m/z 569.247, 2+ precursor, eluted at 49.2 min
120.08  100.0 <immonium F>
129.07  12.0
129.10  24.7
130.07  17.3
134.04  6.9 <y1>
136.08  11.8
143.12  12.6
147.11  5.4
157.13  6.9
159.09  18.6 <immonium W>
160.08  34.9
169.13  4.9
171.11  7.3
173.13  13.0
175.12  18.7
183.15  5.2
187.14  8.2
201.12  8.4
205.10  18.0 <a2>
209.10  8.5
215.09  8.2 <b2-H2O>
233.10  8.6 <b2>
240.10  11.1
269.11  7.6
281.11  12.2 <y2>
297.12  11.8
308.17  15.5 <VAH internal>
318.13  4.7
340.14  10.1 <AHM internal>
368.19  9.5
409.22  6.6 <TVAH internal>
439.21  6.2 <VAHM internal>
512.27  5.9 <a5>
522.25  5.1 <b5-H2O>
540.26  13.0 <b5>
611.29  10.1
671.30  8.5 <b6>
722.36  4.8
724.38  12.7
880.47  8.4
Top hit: MTVAHMWFD
Probability: 0.85
PTMs: none | Chemical formula: C52H72N12O13S2 | Backbone bonds with an ion: 5 of 8 | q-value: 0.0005 | Measured neutral mass: 1136.479 Da | Peptide ends: one end was not made by the enzyme

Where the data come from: Derived from Mus musculus. Sample conditions: material: kidney mitochondrial membranes; genotype: wild type; health: healthy; time: age 4-5 weeks. Cleaved with trypsin. Fragmentation was carried out by HCD, with Q Exactive HF as the instrument.